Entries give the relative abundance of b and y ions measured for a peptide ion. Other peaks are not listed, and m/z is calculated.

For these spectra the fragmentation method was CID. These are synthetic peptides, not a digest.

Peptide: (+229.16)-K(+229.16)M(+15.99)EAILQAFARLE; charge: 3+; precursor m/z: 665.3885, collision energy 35
```text
467.78:3 b4++
524.32:2 b5++
580.86:2 b6++
630.85:1 y11++
635.35:2 y5
644.89:100 b7++
680.41:2 b8++
706.39:2 y6
834.45:3 y7
947.53:2 y8
```

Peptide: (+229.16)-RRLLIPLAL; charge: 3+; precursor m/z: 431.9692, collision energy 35
```text
132.10:5 y1
203.14:6 y2
384.77:1 b4++
413.28:1 y4
441.32:3 b5++
489.84:1 b6++
546.38:75 b7++
581.90:100 b8++
```

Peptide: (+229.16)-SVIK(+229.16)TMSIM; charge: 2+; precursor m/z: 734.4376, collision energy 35
```text
317.20:8 b1
416.27:10 b2
443.81:15 b4++
481.21:1 y4
494.33:17 b5++
529.35:8 b3
559.85:34 b6++
582.26:1 y5
603.37:100 b7++
659.91:78 b8++
886.61:4 b4
939.52:13 y6
987.66:2 b5
1052.60:12 y7
1118.70:2 b6
1151.67:6 y8
1205.73:2 b7
```

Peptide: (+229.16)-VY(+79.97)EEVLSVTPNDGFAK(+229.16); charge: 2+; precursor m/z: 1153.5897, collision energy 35
```text
376.28:15 y1
447.31:7 y2
572.27:3 b2
594.38:4 y3
651.40:88 y4
701.31:9 b3
766.43:7 y5
803.44:3 y13++
830.35:21 b4
867.96:1 y14++
880.47:7 y6
929.42:48 b5
977.53:100 y7
989.47:1 y15++
1042.51:76 b6
1078.57:85 y8
1129.54:5 b7
1177.64:13 y9
1228.61:4 b8
1264.67:45 y10
1329.65:8 b9
1377.76:22 y11
1426.71:1 b10
1476.83:7 y12
1540.75:3 b11
1605.87:4 y13
1655.78:31 b12
1734.91:2 y14
1859.87:1 b14
1930.90:7 b15
1977.94:1 y15
```

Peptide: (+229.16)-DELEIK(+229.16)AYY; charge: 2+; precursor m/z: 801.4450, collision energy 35
```text
345.20:16 b1
474.24:22 b2
587.32:12 b3
593.86:68 b6++
629.35:80 y8++
710.91:100 b8++
716.37:35 b4
773.44:19 y4
829.45:14 b5
886.52:22 y5
1015.57:13 y6
1128.65:17 y7
1257.75:12 b7
```

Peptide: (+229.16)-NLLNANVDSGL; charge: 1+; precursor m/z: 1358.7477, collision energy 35
```text
457.30:11 b2
570.38:21 b3
684.42:27 b4
755.46:27 b5
869.50:43 b6
968.57:51 b7
1015.54:1 y10
1083.60:100 b8
1170.63:28 b9
1227.65:19 b10
```

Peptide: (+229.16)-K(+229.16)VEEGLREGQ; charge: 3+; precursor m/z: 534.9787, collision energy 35
```text
294.22:33 b1++
330.18:6 y6++
343.75:24 b2++
394.70:27 y7++
408.27:100 b3++
459.22:36 y8++
472.79:64 b4++
489.24:9 y4
501.31:58 b5++
508.75:3 y9++
557.85:67 b6++
587.43:3 b1
602.33:6 y5
635.90:6 b7++
659.35:70 y6
686.50:6 b2
700.42:9 b8++
728.93:15 b9++
788.39:39 y7
917.43:18 y8
1016.50:15 y9
```

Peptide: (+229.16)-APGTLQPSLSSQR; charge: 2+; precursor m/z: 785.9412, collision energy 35
```text
301.21:30 b1
390.21:2 y3
455.28:2 b3
477.24:4 y4
556.33:8 b4
590.33:2 y5
635.84:23 y12++
669.41:10 b5
677.36:2 y6
774.41:29 y7
797.47:27 b6
902.47:14 y8
981.56:3 b8
1015.55:9 y9
1094.64:5 b9
1116.60:3 y10
1173.62:4 y11
1181.67:3 b10
1268.70:1 b11
1270.68:100 y12
1396.76:4 b12
```

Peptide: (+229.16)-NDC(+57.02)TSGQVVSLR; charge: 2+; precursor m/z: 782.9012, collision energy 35
```text
288.20:2 y2
344.21:19 b1
375.24:9 y3
423.25:5 y8++
459.24:84 b2
474.30:8 y4
553.78:2 y10++
573.37:9 y5
611.30:17 y11++
619.27:14 b3
701.43:4 y6
720.32:18 b4
758.45:16 y7
807.35:14 b5
845.48:20 y8
864.37:7 b6
946.53:18 y9
992.43:42 b7
1091.50:34 b8
1106.56:100 y10
1190.57:29 b9
1221.59:20 y11
1277.60:9 b10
1390.68:10 b11
```

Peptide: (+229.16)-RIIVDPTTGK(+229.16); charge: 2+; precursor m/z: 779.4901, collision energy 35
```text
376.28:2 y1
386.27:2 b1
433.30:2 y2
534.34:2 y3
612.44:1 b3
711.51:3 b4
732.45:100 y5
826.53:96 b5
847.47:2 y6
1172.71:2 y9
```

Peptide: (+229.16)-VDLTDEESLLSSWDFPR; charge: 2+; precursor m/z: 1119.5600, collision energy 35
```text
329.24:5 b1
419.24:54 y3
444.27:57 b2
534.27:4 y4
557.35:14 b3
658.40:12 b4
720.35:7 y5
773.42:100 b5
807.38:12 y6
894.41:32 y7
902.47:23 b6
1007.49:21 y8
1031.51:31 b7
1207.61:34 y10
1231.63:20 b9
1336.65:22 y11
1344.71:32 b10
1431.74:12 b11
1465.70:74 y12
1518.77:2 b12
1580.72:14 y13
1681.77:16 y14
1704.85:1 b13
1794.85:32 y15
1819.88:53 b14
1909.88:17 y16
1966.95:6 b15
```

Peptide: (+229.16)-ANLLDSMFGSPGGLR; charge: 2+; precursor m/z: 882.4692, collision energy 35
```text
301.21:6 b1
402.25:2 y4
415.25:12 b2
499.30:9 y5
528.33:17 b3
586.33:3 y6
641.42:13 b4
643.35:10 y7
756.45:87 b5
790.42:10 y8
843.48:9 b6
921.46:6 y9
974.52:8 b7
1008.49:100 y10
1121.59:10 b8
1123.52:19 y11
1178.61:6 b9
1236.60:14 y12
1265.64:15 b10
1349.69:7 y13
1419.71:1 b12
1463.73:11 y14
1476.74:1 b13
1589.82:4 b14
```

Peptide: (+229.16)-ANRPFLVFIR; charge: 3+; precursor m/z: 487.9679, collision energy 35
```text
175.12:23 y1
218.14:1 y3++
267.67:1 y4++
286.18:66 b3++
288.20:6 y2
301.21:10 b1
397.75:1 y6++
408.24:3 b5++
415.25:10 b2
435.27:22 y3
446.28:12 y7++
464.78:13 b6++
514.32:22 b7++
524.33:4 y8++
534.34:34 y4
571.35:9 b3
587.85:77 b8++
644.39:100 b9++
647.42:23 y5
668.40:3 b4
794.49:4 y6
891.55:31 y7
1174.69:3 b8
```

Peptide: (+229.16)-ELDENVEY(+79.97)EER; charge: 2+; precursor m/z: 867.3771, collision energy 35
```text
304.16:12 y2
359.21:14 b1
433.20:1 y3
472.30:12 b2
509.70:1 y7++
574.22:1 y8++
587.32:100 b3
676.23:25 y4
688.27:3 y10++
716.37:16 b4
805.28:7 y5
830.41:20 b5
904.34:11 y6
929.48:19 b6
1018.39:20 y7
1058.52:38 b7
1147.43:31 y8
1262.46:14 y9
1301.55:7 b8
1375.54:14 y10
1430.59:18 b9
1559.64:15 b10
```